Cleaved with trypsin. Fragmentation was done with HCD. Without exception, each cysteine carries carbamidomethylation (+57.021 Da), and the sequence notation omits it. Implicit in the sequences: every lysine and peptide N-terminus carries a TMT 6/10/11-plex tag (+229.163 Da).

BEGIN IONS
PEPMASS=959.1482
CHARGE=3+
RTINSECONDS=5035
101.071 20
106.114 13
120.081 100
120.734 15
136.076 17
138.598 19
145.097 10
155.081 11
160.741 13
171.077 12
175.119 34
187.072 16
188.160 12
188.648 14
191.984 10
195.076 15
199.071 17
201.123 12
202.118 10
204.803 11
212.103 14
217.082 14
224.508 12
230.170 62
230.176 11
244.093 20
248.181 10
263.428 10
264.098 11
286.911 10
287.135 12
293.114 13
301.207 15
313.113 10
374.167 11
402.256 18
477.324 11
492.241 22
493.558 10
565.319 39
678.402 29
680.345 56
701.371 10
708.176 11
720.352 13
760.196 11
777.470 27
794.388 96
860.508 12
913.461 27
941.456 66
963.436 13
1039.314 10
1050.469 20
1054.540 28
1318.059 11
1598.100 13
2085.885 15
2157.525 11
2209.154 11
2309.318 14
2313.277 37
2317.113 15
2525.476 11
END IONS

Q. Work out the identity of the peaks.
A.
y(1) 175.119
y(4) 492.241
y(6) 720.352
y(9) 963.436
y(10) 1050.469
b(1) 301.207
b(2) 402.256
b(3) 565.319
b(4) 680.345
b(5) 794.388
b(6) 941.456
b(7) 1054.540
y(2)-NH3 287.135
y(3)-NH3 374.167
a(6) 913.461
internal GE 187.072
internal SE-H2O 199.071
internal SL 201.123
internal SE 217.082
internal GGE 244.093
Q immonium 101.071
F immonium 120.081
Y immonium 136.076
cleaved tag 230.170

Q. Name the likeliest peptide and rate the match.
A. ATYDNFLQTSLLTQSGGEVETSER
ID confidence: 99%

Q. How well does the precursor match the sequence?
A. Calculated m/z 959.1435 implies an error of +4.9 ppm.

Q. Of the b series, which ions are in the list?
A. b1, b2, b3, b4, b5, b6 and b7.